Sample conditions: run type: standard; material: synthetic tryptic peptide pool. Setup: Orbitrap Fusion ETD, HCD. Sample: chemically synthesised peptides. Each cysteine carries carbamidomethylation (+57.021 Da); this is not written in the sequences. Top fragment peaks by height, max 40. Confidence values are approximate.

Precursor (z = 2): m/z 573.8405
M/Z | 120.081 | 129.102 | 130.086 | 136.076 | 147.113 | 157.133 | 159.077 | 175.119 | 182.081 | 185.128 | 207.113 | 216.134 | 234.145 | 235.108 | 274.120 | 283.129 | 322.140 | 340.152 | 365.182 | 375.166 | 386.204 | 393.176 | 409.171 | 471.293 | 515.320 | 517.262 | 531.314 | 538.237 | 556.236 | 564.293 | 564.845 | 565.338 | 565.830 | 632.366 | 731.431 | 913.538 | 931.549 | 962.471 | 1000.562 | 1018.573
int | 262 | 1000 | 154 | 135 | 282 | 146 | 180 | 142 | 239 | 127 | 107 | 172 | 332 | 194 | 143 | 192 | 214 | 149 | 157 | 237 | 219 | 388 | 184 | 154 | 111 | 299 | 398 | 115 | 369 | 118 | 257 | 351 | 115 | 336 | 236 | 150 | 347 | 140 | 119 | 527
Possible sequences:
1) KSSLVTPSISK 99%
Modified residues: none
Monoisotopic mass: 1145.6656 Da
Order taken from the database: S3-L4, P7-I9
Fragment assignments:
ion	m/z
y1	147.113
y2	234.145
y5	531.314
y6	632.366
y7	731.431
y9	931.549
y10	1018.573
b2	216.134
b5	515.320
b9	913.538
b10	1000.562
y1-H2O	129.102
y1-NH3	130.086